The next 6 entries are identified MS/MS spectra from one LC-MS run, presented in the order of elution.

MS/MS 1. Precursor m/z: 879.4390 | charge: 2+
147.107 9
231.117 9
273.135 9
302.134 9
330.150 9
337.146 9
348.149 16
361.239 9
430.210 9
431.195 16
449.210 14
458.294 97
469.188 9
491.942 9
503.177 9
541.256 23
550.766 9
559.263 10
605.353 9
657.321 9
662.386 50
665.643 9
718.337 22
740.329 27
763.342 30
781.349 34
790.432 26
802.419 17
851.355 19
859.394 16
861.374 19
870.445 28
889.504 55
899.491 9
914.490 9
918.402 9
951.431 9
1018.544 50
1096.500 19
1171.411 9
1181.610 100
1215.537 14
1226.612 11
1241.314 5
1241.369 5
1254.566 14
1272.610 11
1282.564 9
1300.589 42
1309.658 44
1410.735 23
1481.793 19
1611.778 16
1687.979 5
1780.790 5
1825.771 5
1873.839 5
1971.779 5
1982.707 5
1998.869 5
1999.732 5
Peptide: EFATQYEVQGFPTIK
Confidence: high
Calculated monoisotopic mass: 1756.8672 Da
Measured neutral mass: 1756.863 Da
Assignments:
m/z 1181.610: y(10)
m/z 458.294: y(4)
m/z 889.504: y(8)
m/z 1018.544: y(9)
m/z 662.386: y(6)
m/z 1309.658: y(11)
m/z 1300.589: b(11)
m/z 870.445: p-H2O^2+
m/z 740.329: b(6)
m/z 790.432: y(7)
m/z 1410.735: y(12)
m/z 851.355: b(7)-H2O
m/z 1096.500: b(9)
m/z 348.149: b(3)
m/z 431.195: b(4)-H2O
m/z 1611.778: b(14)
m/z 449.210: b(4)
m/z 330.150: b(3)-H2O
m/z 361.239: y(3)
m/z 605.353: y(5)
m/z 1282.564: b(11)-H2O

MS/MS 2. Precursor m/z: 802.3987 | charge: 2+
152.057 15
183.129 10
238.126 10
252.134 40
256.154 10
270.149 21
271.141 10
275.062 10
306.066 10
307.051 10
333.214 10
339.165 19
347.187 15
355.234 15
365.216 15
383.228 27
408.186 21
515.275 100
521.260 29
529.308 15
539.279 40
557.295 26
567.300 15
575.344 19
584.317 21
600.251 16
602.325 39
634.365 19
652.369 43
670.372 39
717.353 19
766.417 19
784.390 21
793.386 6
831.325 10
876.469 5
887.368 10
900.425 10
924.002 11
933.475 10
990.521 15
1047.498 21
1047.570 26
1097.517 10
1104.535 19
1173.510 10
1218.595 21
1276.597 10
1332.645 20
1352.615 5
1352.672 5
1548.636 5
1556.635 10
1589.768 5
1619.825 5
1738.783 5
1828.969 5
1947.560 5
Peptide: AVTGGGGGGGGSDVELVSK
Confidence: fairly high
Calculated monoisotopic mass: 1602.7849 Da
Measured neutral mass: 1602.783 Da
Assignments:
m/z 1218.595: y(14)
m/z 1332.645: y(16)
m/z 575.344: y(5)
m/z 717.353: y(17)^2+
m/z 1104.535: y(12)
m/z 990.521: y(10)
m/z 333.214: y(3)
m/z 933.475: y(9)
m/z 793.386: p-H2O^2+
m/z 876.469: y(8)

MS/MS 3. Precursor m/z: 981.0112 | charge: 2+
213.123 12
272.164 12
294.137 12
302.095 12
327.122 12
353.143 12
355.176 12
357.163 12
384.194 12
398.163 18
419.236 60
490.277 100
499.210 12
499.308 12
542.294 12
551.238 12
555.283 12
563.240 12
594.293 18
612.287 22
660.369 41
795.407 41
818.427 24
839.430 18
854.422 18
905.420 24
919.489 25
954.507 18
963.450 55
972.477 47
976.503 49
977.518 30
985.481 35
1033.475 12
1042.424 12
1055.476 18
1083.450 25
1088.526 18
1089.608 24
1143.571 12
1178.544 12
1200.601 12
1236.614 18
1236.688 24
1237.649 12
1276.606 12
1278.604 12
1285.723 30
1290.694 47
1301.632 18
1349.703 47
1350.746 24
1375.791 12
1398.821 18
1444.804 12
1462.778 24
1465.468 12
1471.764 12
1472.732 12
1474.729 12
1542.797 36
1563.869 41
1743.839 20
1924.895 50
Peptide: DPNATIIM(ox)LGTGTGIAPFR
Confidence: high
Calculated monoisotopic mass: 1960.0088 Da
Measured neutral mass: 1960.008 Da
Assignments:
m/z 490.277: y(4)
m/z 419.236: y(3)
m/z 976.503: y(10)
m/z 972.477: p-NH3^2+
m/z 1349.703: y(13)
m/z 660.369: y(6)
m/z 1563.869: y(15)
m/z 1542.797: b(16)
m/z 985.481: b(9)
m/z 1285.723: y(13)-CH4SO
m/z 919.489: y(9)
m/z 1089.608: y(11)
m/z 1462.778: y(14)
m/z 612.287: b(6)
m/z 398.163: b(4)
m/z 594.293: b(6)-H2O
m/z 854.422: b(8)-H2O
m/z 1236.614: y(12)
m/z 1301.632: b(13)
m/z 327.122: b(3)
m/z 499.210: b(5)
m/z 1143.571: b(11)
m/z 1200.601: b(12)
m/z 1444.804: y(14)-H2O
m/z 1471.764: b(15)

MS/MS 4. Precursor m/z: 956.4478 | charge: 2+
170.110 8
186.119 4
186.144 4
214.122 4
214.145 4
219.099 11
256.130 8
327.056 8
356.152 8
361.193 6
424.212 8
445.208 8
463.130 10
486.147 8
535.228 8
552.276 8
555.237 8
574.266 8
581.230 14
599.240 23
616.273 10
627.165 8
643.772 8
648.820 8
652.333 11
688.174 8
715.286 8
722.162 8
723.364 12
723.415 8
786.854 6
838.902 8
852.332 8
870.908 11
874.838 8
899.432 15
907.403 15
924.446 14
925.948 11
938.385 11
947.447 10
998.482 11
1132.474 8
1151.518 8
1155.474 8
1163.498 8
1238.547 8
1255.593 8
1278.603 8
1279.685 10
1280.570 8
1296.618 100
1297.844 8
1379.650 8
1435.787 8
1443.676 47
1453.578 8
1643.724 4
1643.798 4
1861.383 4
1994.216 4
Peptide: NGPSLM(ox)PGGSFQAYDNIK
Confidence: high
Calculated monoisotopic mass: 1910.8833 Da
Measured neutral mass: 1910.881 Da
Assignments:
m/z 1296.618: y(12)
m/z 1443.676: y(13)
m/z 599.240: b(6)-NH3
m/z 899.432: y(17)^2+
m/z 924.446: p-CH4SO^2+
m/z 723.364: y(6)
m/z 652.333: y(5)
m/z 870.908: y(16)^2+
m/z 998.482: y(8)
m/z 616.273: b(6)
m/z 947.447: p-H2O^2+
m/z 356.152: b(4)
m/z 445.208: int(PSLM(ox))
m/z 552.276: b(6)-CH4SO
m/z 648.820: y(12)^2+
m/z 1278.603: y(12)-H2O
m/z 1379.650: y(13)-CH4SO
m/z 1643.798: y(15)

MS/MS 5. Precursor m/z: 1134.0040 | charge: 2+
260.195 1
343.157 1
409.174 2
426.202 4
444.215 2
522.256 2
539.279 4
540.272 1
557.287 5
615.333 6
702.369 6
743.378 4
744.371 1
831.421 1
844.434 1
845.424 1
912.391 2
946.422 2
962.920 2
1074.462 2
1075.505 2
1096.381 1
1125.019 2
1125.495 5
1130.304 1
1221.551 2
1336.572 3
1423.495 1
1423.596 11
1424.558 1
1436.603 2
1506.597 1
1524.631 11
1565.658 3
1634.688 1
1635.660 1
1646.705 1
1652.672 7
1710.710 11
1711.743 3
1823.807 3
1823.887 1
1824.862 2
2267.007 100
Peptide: DNLTLWTSDM(ox)QDESPEEIK
Confidence: high
Calculated monoisotopic mass: 2265.9947 Da
Measured neutral mass: 2265.993 Da
Assignments:
m/z 2267.007: p
m/z 1423.596: y(12)
m/z 1710.710: y(14)
m/z 1524.631: y(13)
m/z 1652.672: b(14)
m/z 702.369: y(6)
m/z 615.333: y(5)
m/z 557.287: b(5)
m/z 1125.495: p-NH3^2+
m/z 539.279: b(5)-H2O
m/z 426.202: b(4)-H2O
m/z 743.378: b(6)
m/z 1336.572: y(11)
m/z 1565.658: b(13)
m/z 1823.807: y(15)
m/z 1125.019: p-H2O^2+
m/z 946.422: y(8)
m/z 962.920: y(16)^2+
m/z 1436.603: b(12)
m/z 444.215: b(4)
m/z 1221.551: y(10)
m/z 912.391: y(15)^2+
m/z 260.195: y(2)
m/z 343.157: b(3)
m/z 540.272: b(5)-NH3
m/z 831.421: y(7)
m/z 844.434: b(7)
m/z 1634.688: b(14)-H2O
m/z 1635.660: b(14)-NH3
m/z 1506.597: y(13)-H2O

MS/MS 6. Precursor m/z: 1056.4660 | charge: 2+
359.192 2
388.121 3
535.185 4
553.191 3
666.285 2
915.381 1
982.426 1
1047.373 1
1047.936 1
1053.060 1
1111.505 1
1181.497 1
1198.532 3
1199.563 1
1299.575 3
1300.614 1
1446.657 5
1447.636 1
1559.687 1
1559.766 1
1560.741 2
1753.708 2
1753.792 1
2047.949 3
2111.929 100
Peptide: (ac)-M(ox)ESFLFTSESVNEGHPDK
Confidence: fairly high
Calculated monoisotopic mass: 2110.9154 Da
Organism: Arabidopsis thaliana
Measured neutral mass: 2110.917 Da
Assignments:
m/z 2111.929: p
m/z 1446.657: y(13)
m/z 535.185: b(4)-H2O
m/z 388.121: b(3)-H2O
m/z 553.191: b(4)
m/z 1198.532: y(11)
m/z 1299.575: y(12)
m/z 666.285: b(5)
m/z 1753.708: b(15)
m/z 359.192: y(3)
m/z 1111.505: y(10)
m/z 1047.936: p-NH3^2+
m/z 1181.497: y(11)-NH3
m/z 1559.687: b(13)

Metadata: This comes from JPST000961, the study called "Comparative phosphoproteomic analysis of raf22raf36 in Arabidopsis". This one is from Arabidopsis thaliana. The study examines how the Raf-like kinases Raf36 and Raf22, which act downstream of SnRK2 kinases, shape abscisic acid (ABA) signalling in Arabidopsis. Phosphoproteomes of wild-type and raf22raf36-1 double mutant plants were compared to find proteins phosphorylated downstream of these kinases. Phosphopeptide-enriched protein digests from Arabidopsis plants analysed by LC-MS/MS on a TripleTOF 5600. Peptides were produced with trypsin as the protease. These spectra were measured on TripleTOF 5600.